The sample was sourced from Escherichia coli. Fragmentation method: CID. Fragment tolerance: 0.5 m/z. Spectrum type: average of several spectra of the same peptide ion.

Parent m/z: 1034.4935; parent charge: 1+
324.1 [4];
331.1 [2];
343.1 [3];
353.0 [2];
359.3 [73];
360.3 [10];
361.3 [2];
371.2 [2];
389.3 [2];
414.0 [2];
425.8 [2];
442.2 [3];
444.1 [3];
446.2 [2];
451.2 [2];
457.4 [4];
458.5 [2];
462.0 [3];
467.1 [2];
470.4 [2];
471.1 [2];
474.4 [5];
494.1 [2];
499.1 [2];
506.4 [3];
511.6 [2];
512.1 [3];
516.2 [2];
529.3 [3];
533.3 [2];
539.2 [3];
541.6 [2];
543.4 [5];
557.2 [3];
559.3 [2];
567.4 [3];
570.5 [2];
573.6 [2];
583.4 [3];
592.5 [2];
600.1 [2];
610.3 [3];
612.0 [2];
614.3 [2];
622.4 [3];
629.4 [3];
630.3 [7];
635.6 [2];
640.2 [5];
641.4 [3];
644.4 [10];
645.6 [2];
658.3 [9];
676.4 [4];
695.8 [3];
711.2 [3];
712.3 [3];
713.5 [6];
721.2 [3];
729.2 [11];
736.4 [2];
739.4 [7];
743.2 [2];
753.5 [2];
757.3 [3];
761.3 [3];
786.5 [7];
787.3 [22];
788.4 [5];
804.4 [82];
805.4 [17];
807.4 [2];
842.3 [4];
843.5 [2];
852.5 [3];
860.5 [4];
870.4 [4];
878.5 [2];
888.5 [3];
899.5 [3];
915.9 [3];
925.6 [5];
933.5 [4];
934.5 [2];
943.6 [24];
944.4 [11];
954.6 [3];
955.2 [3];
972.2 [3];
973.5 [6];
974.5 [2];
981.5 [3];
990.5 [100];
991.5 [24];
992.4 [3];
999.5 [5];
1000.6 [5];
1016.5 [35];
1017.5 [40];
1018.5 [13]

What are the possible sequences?
TEC(+57.02)AVDAIR - confident, 99%

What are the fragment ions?
359.3 = y3 +AIR, 644.4 = y6 +AVD, 804.4 = y7 +C(+57.02), 787.3 = y7-NH3, 658.3 = b6-H2O, 729.2 = b7-H2O, 1016.5 = parent-H2O, 1017.5 = parent-NH3, 360.3 = y3 iso1, 645.6 = y6 iso1, 788.4 = y7-NH3 iso1, 805.4 = y7 iso1

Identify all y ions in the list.
y3, y6 and y7.

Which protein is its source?
KHG/KDPG aldolase (eda, P0A955), residues 50 to 58.

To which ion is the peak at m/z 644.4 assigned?
At m/z 644.4 the ion is y6, which denotes the last 6 residues (AVDAIR), charge 1+.